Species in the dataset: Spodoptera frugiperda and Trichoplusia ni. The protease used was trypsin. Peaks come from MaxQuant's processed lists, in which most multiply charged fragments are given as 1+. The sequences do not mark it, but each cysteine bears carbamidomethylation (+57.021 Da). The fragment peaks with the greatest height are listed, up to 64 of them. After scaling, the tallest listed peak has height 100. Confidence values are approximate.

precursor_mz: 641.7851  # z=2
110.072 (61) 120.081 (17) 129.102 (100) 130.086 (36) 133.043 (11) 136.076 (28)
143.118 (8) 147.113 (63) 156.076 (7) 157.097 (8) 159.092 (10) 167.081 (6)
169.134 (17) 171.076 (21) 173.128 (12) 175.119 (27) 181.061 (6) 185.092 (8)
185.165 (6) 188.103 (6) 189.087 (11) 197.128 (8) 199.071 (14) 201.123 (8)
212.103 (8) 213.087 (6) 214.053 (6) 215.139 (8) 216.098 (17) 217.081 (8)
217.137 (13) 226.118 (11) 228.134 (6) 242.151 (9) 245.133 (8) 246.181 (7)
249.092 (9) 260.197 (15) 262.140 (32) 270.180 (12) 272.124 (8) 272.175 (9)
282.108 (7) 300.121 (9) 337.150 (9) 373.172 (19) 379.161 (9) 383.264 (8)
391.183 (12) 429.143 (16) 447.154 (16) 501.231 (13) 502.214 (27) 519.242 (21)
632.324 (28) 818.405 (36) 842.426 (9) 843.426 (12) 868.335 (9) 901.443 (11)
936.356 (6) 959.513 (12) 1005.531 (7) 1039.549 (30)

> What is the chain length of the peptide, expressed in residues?
10 residues long.

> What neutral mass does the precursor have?
First m/z − 1.00728, then × 2: 1281.556 Da.

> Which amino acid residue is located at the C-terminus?
Lysine, written K.

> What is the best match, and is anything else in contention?
* ESTM[Oxidation]WIQEDK: 99%

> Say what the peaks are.
  147.113 y1 +K
  262.140 y2 +D
  391.183 y3 +E
  519.242 y4 +Q
  632.324 y5 +I
  818.405 y6 +W
  217.081 b2 +ES
  129.102 y1-H2O
  130.086 y1-NH3
  373.172 y3-H2O
  501.231 y4-H2O
  502.214 y4-NH3
  901.443 y7-CH4SO
  199.071 b2-H2O
  300.121 b3-H2O
  447.154 b4-H2O
  189.087 a2
  159.092 imm W